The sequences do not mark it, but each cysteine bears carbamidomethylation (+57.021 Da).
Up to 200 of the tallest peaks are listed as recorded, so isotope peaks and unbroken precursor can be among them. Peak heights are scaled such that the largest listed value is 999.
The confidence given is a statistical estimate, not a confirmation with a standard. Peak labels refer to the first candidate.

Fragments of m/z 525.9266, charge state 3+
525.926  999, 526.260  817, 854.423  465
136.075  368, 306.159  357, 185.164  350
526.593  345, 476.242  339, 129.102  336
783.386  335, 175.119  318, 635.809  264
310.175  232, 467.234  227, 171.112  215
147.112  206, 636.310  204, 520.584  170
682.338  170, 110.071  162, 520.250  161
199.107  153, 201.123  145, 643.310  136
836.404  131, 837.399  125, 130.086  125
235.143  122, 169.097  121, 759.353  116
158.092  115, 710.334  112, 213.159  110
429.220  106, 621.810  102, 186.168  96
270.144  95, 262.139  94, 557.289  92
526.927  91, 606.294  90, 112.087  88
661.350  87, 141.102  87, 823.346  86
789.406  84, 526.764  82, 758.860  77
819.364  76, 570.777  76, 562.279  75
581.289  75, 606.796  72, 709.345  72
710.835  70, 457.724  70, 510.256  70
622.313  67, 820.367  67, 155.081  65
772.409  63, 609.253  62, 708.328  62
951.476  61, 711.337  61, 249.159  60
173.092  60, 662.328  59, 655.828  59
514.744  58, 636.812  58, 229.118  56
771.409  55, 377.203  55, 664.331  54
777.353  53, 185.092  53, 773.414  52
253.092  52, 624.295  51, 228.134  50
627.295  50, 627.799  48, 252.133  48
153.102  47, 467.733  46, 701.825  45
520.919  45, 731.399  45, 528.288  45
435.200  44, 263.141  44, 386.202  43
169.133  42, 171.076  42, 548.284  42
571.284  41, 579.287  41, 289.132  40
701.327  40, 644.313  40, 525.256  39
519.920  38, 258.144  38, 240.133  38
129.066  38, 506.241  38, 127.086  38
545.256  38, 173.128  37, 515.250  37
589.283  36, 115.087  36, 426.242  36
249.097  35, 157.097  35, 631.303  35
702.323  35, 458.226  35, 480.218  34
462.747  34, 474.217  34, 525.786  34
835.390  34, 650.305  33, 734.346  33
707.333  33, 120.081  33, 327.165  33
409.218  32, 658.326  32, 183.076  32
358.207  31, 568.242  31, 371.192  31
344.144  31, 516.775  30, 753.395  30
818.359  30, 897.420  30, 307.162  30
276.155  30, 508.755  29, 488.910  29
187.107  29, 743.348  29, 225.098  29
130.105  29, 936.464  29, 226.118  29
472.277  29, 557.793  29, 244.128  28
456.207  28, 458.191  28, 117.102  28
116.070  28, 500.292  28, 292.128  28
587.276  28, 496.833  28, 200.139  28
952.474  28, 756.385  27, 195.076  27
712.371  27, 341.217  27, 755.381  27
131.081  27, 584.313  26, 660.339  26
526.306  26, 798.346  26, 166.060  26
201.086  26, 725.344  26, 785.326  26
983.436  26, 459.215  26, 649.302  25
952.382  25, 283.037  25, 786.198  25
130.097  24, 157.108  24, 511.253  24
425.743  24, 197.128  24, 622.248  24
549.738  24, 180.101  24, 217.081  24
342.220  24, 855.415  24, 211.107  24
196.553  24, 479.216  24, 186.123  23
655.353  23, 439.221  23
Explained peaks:
175.119,y1 +R
306.159,y2 +M
435.200,y3 +E
548.284,y4 +L
662.328,y5 +N
777.353,y6 +D
467.234,y7^2 +R
631.303,y10^2 +NVD
710.334,y12^2 +GT
158.092,b3^2 +RGT
429.220,b4 +N
528.288,b5 +V
643.310,b6 +D
457.724,b8^2 +RD
514.744,b9^2 +N
635.809,b11^2 +LE
701.327,b12^2 +M
157.108,y1-H2O
289.132,y2-NH3
701.825,y12-NH3^2
897.420,b8-NH3
562.279,b10-H2O^2
627.295,b11-NH3^2
500.292,a5
519.920,precursor-H2O^3
520.250,precursor-NH3^3
525.926,precursor^3
112.087,imm. R-NH3
307.162,y2 13C
458.226,b8^2 13C
467.733,y7^2 13C
515.250,b9^2 13C
520.584,precursor-NH3^3 13C
520.919,precursor-NH3^3 13C2
526.260,precursor^3 13C
526.593,precursor^3 13C2
526.927,precursor^3 13C3
627.799,b11-NH3^2 13C
636.310,b11^2 13C
636.812,b11^2 13C2
644.313,b6 13C
702.323,y12-NH3^2 13C
710.835,y12^2 13C
711.337,y12^2 13C2
Proposed peptide: RGTNVDRDNLEMR
Assignment confidence: 99%
Modified residues: none
Bond coverage: 11 of 12
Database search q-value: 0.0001
Protein match: Caspase-6 (CASP6, A0A671WS44)
Organism: Sparus aurata
Order not shown by the fragments: G2-T3

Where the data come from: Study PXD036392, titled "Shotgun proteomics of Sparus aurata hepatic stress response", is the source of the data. The sample comes from Sparus aurata. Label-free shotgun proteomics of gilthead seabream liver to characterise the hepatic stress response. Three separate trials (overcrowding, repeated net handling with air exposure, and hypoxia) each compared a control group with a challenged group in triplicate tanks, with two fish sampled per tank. Sample conditions: material: liver; trial: overcrowding; time: 54 days. Proteolysis was carried out with trypsin. The instrument was Q Exactive.